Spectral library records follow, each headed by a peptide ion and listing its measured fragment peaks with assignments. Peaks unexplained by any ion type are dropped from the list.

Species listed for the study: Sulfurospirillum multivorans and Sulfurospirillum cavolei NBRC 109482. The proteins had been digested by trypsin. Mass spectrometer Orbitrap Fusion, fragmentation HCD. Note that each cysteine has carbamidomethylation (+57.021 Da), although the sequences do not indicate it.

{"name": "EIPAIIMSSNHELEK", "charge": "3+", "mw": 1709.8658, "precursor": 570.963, "ions": [[129.102,11,"y1-H2O"],[130.086,6,"y1-NH3"],[141.102,26,"internal-PA-CO"],[147.113,12,"y1"],[157.134,6,"internal-AI-CO"],[169.097,67,"internal-PA"],[185.129,7,"internal-AI"],[199.181,14,"internal-II-CO"],[215.139,100,"a2"],[217.137,7,"internal-IM-CO"],[225.123,7,"b2-H2O"],[227.176,9,"internal-II"],[243.134,13,"b2"],[245.132,3,"internal-IM"],[258.145,4,"y2-H2O"],[276.156,5,"y2"],[282.181,47,"internal-IPA"],[298.213,5,"internal-AII"],[322.176,4,"b3-H2O"],[389.240,6,"y3"],[393.214,3,"b4-H2O"],[395.266,15,"internal-IPAI"],[472.228,8,"y8^2+"],[490.254,49,"y13^3+"],[518.283,6,"y4"],[526.307,4,"internal-PAIIM"],[537.749,21,"y9^2+"],[585.286,2,"y10-H2O^2+"],[594.291,25,"y10^2+"],[650.833,23,"y11^2+"],[655.342,7,"y5"],[661.825,2,"b12^2+"],[686.352,19,"y12^2+"],[734.878,26,"y13^2+"],[769.386,5,"y6"],[856.418,11,"y7"],[925.439,2,"y8-H2O"],[943.449,36,"y8"],[1056.480,3,"y9-H2O"],[1057.467,3,"y9-NH3"],[1074.490,46,"y9"],[1187.574,22,"y10"],[1300.659,5,"y11"]]}
Probability correct: 99%

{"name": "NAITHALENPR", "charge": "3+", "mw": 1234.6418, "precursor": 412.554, "ions": [[157.134,20,"internal-AI-CO"],[158.093,40,"a2"],[169.061,9,"b2-NH3"],[175.119,30,"y1"],[185.129,12,"internal-AI"],[186.088,12,"b2"],[209.104,15,"internal-HA"],[211.119,7,"internal-TH-CO"],[239.114,37,"internal-TH"],[255.146,17,"y2-NH3"],[272.172,38,"y2"],[310.152,14,"internal-THA"],[369.189,8,"y3-NH3"],[386.215,33,"y3"],[418.723,51,"y7^2+"],[423.236,7,"internal-AITH"],[469.247,39,"y8^2+"],[497.248,7,"y4-H2O"],[515.259,43,"y4"],[525.790,6,"y9^2+"],[628.343,48,"y5"],[699.381,100,"y6"],[836.440,14,"y7"]]}
Probability correct: 99%